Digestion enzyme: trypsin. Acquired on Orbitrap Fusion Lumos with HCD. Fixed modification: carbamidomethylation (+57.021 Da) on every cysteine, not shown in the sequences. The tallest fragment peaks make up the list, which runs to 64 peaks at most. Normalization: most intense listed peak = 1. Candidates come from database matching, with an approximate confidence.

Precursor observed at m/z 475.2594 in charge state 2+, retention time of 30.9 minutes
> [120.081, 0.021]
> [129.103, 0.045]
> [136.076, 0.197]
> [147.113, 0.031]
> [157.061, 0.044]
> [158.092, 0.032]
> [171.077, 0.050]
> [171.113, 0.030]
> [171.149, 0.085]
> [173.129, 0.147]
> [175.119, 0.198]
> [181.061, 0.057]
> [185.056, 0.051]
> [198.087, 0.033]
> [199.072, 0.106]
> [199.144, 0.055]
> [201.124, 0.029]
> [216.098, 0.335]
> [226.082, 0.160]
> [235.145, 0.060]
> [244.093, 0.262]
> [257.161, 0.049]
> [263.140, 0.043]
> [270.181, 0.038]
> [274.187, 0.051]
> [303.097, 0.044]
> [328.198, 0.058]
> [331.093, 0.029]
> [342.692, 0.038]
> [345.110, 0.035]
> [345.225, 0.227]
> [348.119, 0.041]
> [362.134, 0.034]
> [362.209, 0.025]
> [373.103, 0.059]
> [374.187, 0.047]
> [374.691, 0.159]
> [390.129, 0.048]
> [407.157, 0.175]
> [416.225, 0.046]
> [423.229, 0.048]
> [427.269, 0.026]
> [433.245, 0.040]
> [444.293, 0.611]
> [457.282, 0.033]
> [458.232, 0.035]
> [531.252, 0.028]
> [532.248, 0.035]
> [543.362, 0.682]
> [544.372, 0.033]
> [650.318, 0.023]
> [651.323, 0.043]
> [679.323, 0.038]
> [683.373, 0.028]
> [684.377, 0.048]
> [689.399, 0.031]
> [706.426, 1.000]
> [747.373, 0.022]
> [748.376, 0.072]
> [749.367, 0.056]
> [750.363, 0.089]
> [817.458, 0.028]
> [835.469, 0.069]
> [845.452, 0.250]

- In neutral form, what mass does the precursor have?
  The calculation (m/z − 1.00728) × 2 returns 948.504 Da.

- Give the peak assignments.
  175.119 y1 | 274.187 y2 | 345.225 y3 | 444.293 y4 | 543.362 y5 | 706.426 y6 | 835.469 y7 | 244.093 b2 | 407.157 b3 | 158.092 y1-NH3 | 257.161 y2-NH3 | 328.198 y3-NH3 | 427.269 y4-NH3 | 689.399 y6-NH3 | 817.458 y7-H2O | 226.082 b2-H2O | 390.129 b3-NH3 | 216.098 a2 | 171.113 int(VA) | 171.149 int(VV-CO) | 199.144 int(VV) | 235.145 int(YV-CO) | 263.140 int(YV) | 270.181 int(VVA) | 362.209 int(YVV) | 433.245 int(YVVA) | 136.076 immonium Y

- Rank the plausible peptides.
  NEYVVAVR
P(correct): 99%